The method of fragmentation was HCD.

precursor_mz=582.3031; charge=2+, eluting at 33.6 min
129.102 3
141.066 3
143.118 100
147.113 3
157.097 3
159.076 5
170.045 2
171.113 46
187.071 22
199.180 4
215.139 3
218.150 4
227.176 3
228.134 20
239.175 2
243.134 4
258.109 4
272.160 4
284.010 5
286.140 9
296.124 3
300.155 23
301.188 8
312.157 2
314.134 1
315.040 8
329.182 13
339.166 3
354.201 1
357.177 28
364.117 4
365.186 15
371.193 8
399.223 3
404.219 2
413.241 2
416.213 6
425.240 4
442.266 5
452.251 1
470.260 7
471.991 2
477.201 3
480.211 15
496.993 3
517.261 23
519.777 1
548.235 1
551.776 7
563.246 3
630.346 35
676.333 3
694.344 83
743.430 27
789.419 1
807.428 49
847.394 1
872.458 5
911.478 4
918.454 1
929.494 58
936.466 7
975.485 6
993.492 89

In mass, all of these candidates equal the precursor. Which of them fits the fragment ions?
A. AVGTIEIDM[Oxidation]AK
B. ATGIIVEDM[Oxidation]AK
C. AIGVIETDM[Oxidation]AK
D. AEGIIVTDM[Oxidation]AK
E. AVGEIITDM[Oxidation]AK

Result: E, AVGEIITDM[Oxidation]AK. The b and y ions that match come to 10 for A, 4 for B, 4 for C, 6 for D and 13 for E.

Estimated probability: 0.99
Fragment assignments:
147.11: y1
218.15: y2
365.19: y3
480.21: y4
694.34: y6
807.43: y7
404.22: y7 2+
936.47: y8
993.49: y9
171.11: b2
228.13: b3
357.18: b4
470.26: b5
129.10: y1-H2O
301.19: y3-CH4SO
416.21: y4-CH4SO
517.26: y5-CH4SO
563.25: y5-H2O
630.35: y6-CH4SO
676.33: y6-H2O
743.43: y7-CH4SO
789.42: y7-H2O
918.45: y8-H2O
929.49: y9-CH4SO
975.49: y9-H2O
339.17: b4-H2O
452.25: b5-H2O
143.12: a2
329.18: a4
442.27: a5
157.10: internal VG
159.08: internal GE-CO
187.07: internal GE
199.18: internal II-CO
215.14: internal IT
227.18: internal II
243.13: internal EI
286.14: internal VGE
300.16: internal GEI
364.12: internal TDM[Oxidation]
399.22: internal VGEI
413.24: internal GEII
477.20: internal ITDM[Oxidation]